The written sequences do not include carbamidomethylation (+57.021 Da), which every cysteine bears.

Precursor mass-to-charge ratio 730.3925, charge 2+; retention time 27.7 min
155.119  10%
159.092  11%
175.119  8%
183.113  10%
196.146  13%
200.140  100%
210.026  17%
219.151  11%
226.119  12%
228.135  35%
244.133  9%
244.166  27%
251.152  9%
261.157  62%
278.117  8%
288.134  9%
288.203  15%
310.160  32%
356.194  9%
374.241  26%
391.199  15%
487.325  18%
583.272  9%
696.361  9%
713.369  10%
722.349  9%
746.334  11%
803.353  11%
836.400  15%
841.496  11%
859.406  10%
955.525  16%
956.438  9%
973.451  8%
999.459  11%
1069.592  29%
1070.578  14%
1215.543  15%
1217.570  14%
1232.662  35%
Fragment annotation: 200.140 is a2, 261.157 is y2, 228.135 is b2, 1232.662 is y8, 1069.592 is y7, 374.241 is y3, 487.325 is y4, 391.199 is b3, 746.334 is internal YNNK(+226.08), 841.496 is y5, 244.133 is y2-NH3, 956.438 is b6-NH3, 973.451 is b6
Best match: NLYNNK(+226.08)IINK
Probability correct: 0.90
Elemental formula: C65H106N18O18S; Calculated mass: 1458.7653 Da; Error: +3.5 ppm; Explained intensity: 52%; Bonds covered: 6 of 9; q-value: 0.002

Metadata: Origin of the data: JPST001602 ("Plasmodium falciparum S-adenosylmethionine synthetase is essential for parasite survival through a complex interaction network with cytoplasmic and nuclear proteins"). The sample: organism: Plasmodium falciparum; strain: NF54; extract: streptavidin pull-down of biotinylated proteins; method: nanoLC-MS/MS Orbitrap Exploris 480 DDA positive mode. Digestion was done with trypsin. The fragments were produced by HCD.